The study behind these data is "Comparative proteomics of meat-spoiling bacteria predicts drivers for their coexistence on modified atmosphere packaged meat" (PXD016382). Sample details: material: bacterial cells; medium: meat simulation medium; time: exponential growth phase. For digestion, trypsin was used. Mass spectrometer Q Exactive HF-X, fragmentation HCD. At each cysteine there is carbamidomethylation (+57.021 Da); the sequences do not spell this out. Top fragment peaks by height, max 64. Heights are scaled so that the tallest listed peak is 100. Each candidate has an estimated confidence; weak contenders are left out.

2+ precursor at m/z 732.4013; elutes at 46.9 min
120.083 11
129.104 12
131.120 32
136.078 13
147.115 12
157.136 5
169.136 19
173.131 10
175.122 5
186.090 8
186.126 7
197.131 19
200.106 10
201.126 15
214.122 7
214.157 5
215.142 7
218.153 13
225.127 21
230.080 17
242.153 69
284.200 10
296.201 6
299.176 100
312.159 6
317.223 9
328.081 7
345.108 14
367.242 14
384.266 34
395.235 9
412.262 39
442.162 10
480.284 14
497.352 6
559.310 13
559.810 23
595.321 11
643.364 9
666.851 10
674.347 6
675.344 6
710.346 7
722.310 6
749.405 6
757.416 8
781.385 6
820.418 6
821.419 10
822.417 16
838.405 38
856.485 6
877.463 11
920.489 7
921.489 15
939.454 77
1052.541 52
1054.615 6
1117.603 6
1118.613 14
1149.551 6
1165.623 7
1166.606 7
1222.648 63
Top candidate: IQGLITGADDYVAK
Estimated probability: 0.99
Modifications: none; Calculated mass: 1462.7668 Da; Share of listed intensity explained: 65%; Cleavages seen: 12 of 13; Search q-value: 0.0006; Neutral mass: 1462.788 Da
Interpreted peaks: 129.10 is y_1-H2O, 136.08 is imm(Y), 147.12 is y_1, 186.09 is internal QG, 197.13 is internal IT-H2O, 201.13 is y_2-NH3, 214.16 is a_2, 215.14 is internal IT, 218.15 is y_2, 225.13 is b_2-NH3, 242.15 is b_2, 284.20 is internal GLI, 299.18 is b_3, 317.22 is y_3, 384.27 is a_4, 395.24 is b_4-NH3, 412.26 is b_4, 480.28 is y_4, 595.32 is y_5, 666.85 is y_13-H2O^2+, 710.35 is y_6, 781.39 is y_7, 838.41 is y_8, 939.45 is y_9, 1052.54 is y_10, 1165.62 is y_11, 1222.65 is y_12